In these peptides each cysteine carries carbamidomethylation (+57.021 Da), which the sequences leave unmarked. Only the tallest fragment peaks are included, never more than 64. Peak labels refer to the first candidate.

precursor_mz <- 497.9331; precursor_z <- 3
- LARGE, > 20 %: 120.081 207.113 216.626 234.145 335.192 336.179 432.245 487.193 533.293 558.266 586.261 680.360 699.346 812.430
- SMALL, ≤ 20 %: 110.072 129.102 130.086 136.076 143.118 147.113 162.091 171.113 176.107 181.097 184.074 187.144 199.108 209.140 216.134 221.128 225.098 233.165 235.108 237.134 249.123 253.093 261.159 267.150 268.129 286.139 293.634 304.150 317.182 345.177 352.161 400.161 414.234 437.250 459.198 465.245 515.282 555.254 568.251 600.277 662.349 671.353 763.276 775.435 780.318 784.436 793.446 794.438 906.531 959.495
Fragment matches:
* 110.072 = imm. H
* 120.081 = imm. F
* 129.102 = y1-18
* 130.086 = y1-17
* 147.113 = y1
* 171.113 = internal TP-28
* 181.097 = internal TP-18
* 199.108 = internal TP
* 207.113 = a2
* 209.140 = internal HV-28
* 216.134 = y2-18
* 216.626 = y4^2
* 221.128 = internal FT-28
* 225.098 = internal DH-28
* 233.165 = internal LF-28
* 234.145 = y2
* 235.108 = b2
* 237.134 = internal HV
* 249.123 = internal FT
* 253.093 = internal DH
* 261.159 = internal LF
* 267.150 = y5^2
* 268.129 = internal PTS-18
* 286.139 = internal PTS
* 293.634 = b5^2
* 317.182 = y3-18
* 335.192 = y3
* 352.161 = internal DHV
* 400.161 = internal FDH
* 414.234 = y4-18
* 432.245 = y4
* 459.198 = a4
* 465.245 = internal DHVI
* 487.193 = b4
* 515.282 = y5-18
* 533.293 = y5
* 558.266 = a5
* 568.251 = b5-18
* 586.261 = b5
* 662.349 = y6-18
* 671.353 = a6
* 680.360 = y6
* 699.346 = b6
* 775.435 = y7-18
* 784.436 = a7
* 793.446 = y7
* 812.430 = b7
* 906.531 = y8
* 959.495 = b8
Matches:
- SFDHVILFTPTSK | 99%
Mods: none; Theoretical neutral mass: 1490.7769 Da; Precursor error: +0.4 ppm; Bond coverage: 10 of 12; Source protein: Dolichyl-diphosphooligosaccharide--protein glycosyltransferase subunit WBP1 (A0A0F7SIF1); Species: Phaffia rhodozyma; Observed mass: 1490.777 Da; Order not shown by the fragments: S1-F2, D3-H4

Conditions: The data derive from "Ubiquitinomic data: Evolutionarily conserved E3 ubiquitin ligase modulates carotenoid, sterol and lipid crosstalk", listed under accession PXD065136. The sample is from Phaffia rhodozyma. Sample conditions: strain: CBS 6938; genotype: wild type; material: cells; time: 12 h culture; extract: K-ε-GG ubiquitin remnant peptide enrichment. Protein cleavage by trypsin. Note that the data were acquired on Q Exactive HF-X with HCD fragmentation.